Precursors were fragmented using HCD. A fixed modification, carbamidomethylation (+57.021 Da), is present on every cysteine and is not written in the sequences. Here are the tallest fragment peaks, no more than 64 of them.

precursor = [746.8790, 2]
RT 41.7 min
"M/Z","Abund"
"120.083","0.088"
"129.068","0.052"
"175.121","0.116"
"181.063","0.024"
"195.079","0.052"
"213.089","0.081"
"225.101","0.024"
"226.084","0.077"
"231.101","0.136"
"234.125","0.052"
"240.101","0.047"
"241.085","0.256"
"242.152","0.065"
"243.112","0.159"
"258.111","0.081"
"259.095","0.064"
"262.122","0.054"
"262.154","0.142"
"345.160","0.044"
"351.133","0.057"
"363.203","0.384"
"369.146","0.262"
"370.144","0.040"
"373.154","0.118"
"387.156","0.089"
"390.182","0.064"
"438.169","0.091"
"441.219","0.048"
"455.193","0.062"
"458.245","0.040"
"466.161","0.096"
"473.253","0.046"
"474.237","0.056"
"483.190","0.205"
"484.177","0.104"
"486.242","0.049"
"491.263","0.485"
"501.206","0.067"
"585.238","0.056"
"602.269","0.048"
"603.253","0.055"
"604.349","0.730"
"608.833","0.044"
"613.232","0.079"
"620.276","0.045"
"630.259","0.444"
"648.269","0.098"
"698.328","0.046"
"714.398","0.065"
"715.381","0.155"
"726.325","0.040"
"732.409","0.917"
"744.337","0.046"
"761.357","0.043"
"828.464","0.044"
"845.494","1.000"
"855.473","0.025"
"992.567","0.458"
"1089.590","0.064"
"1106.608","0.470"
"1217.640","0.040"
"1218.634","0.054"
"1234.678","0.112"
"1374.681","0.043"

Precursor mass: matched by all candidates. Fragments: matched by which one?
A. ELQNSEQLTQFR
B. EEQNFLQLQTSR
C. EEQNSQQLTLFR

B = EEQNFLQLQTSR. b and y ions matched: 1 for A, 14 for B and 6 for C.

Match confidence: confident
Peak annotations:
845.494  y7
732.409  y6
604.349  y5
491.263  y4
1106.608  y9
992.567  y8
630.259  b5-H2O
363.203  y3
369.146  b3-H2O
241.085  b2-H2O
483.190  b4-H2O
243.112  internal QN
715.381  y6-NH3
262.154  y2
231.101  a2
175.121  y1
1234.678  y10
484.177  b4-NH3
648.269  b5
387.156  b3
120.083  Imm-F
258.111  internal EQ
242.152  internal LQ
714.398  y6-H2O
259.095  b2
390.182  internal QNF
1089.590  y9-NH3
474.237  y4-NH3
1218.634  y10-NH3 M+1
262.122  internal NF
234.125  internal NF-CO
240.101  internal EQ-H2O
473.253  y4-H2O
620.276  a5
608.833  y10-H2O 2+
828.464  y7-NH3
761.357  b6
1217.640  y10-NH3